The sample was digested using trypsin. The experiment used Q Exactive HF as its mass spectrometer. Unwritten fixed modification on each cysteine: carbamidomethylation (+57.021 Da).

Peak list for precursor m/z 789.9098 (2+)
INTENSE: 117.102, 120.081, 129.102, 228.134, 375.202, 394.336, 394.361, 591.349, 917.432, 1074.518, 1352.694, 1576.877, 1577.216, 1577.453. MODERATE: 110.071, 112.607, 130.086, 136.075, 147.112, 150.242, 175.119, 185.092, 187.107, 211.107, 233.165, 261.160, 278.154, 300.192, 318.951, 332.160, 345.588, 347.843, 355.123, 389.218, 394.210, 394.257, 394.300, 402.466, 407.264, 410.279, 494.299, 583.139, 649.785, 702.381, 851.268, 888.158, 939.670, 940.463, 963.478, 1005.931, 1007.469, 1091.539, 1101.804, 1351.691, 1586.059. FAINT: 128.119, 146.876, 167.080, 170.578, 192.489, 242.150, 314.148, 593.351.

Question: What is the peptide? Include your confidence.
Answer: {"VQFIQNEEPSFIK": "high, 99%"}

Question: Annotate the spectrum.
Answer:
  228.134 b2+
  591.349 y5+
  375.202 b3+
  1074.518 y9-NH3+
  120.081 imm F
  1352.694 y11+ isotope
  129.102 y1-H2O+
  1351.691 y11+
  211.107 b2-NH3+
  963.478 y8+
  332.160 PSF internal
  1091.539 y9+
  147.112 y1+
  702.381 y6-H2O+
  494.299 y4+
  130.086 y1-NH3+
  407.264 y3+
  389.218 QFI internal
  314.148 PSF-H2O internal

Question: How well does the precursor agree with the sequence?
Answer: Theoretical m/z = 789.9118, thus error = -2.5 ppm.

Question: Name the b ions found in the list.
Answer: b2 and b3.

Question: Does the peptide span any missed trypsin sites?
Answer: It has none.

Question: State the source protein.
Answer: DUF4604 domain-containing protein (A0A5K4F6C2), residues 7 to 19; number of other genes with the same peptide: 1.